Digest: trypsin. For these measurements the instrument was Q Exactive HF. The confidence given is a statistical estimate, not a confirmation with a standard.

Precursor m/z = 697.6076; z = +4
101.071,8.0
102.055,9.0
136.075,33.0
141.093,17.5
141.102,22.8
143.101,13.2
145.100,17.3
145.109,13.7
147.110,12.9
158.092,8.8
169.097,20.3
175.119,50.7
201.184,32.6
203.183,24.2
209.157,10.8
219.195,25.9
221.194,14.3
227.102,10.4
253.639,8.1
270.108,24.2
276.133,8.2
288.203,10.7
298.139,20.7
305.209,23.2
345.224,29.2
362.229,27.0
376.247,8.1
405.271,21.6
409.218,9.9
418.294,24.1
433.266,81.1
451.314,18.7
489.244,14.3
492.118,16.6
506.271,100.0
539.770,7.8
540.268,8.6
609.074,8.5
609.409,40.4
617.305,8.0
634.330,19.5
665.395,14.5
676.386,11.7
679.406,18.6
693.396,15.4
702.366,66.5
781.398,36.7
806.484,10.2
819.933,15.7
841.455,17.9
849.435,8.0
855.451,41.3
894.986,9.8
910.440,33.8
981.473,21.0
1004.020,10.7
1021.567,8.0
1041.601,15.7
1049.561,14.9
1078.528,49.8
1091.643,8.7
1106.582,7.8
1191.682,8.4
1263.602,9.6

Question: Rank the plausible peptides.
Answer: [iTRAQ8plex]-GAPGDFGGEK[iTRAQ8plex]GGAPAEFQPSFR
P(correct): 0.90

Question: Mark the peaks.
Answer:
101.07,imm. Q
102.06,imm. E
141.10,int(AP-CO)
158.09,y1-NH3
169.10,int(AP)
175.12,y1
253.64,y4++
270.11,int(PGD)
276.13,int(FQ)
298.14,int(PAE)
362.23,b1
405.27,a2
409.22,y3
433.27,b2
489.24,y4-NH3
506.27,y4
539.77,y9++
540.27,y9++ isotope
617.31,y5-NH3
634.33,y5
676.39,int(GGEK[iTRAQ8plex])
702.37,b5
781.40,y6
819.93,b12++
849.44,b6
855.45,b13++
894.99,b14-H2O++
910.44,y7
981.47,y8
1004.02,b16++
1078.53,y9
1263.60,y12

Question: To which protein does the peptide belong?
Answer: Plectin/eS10 N-terminal domain-containing protein (LOC123189218, W5AUH7), residues 136 to 157; the same sequence is also encoded elsewhere (other genes: 1).

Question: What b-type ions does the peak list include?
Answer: b1, b2, b5, b6, b12, b13 and b16.